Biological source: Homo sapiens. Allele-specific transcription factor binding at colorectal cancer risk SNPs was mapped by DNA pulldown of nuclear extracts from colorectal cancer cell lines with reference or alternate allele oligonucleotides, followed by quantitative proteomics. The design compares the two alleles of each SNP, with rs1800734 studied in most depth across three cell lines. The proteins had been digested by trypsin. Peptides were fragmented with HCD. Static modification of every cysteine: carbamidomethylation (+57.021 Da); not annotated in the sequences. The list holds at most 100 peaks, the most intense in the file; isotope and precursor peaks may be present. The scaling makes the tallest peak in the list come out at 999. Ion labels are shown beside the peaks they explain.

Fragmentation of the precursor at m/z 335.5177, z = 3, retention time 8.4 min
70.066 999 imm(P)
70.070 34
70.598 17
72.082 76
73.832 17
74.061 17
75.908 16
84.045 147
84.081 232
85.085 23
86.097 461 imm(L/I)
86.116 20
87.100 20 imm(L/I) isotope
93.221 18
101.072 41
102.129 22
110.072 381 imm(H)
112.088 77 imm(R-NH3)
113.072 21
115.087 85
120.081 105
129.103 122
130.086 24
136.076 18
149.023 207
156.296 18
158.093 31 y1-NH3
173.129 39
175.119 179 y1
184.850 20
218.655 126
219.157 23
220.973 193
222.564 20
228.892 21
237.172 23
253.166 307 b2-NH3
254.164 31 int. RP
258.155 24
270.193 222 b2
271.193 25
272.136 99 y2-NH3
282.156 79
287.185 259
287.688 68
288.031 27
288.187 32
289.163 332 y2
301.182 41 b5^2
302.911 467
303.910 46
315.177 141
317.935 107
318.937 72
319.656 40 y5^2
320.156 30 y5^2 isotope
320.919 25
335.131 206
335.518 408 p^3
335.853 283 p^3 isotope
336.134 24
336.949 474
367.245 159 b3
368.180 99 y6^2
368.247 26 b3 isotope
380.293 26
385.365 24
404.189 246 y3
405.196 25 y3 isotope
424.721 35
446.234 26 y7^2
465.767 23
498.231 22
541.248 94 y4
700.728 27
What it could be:
  LRPPHDNR [0.99]
PTMs: none | Molecular formula: C42H69N17O12 | Organism: Homo sapiens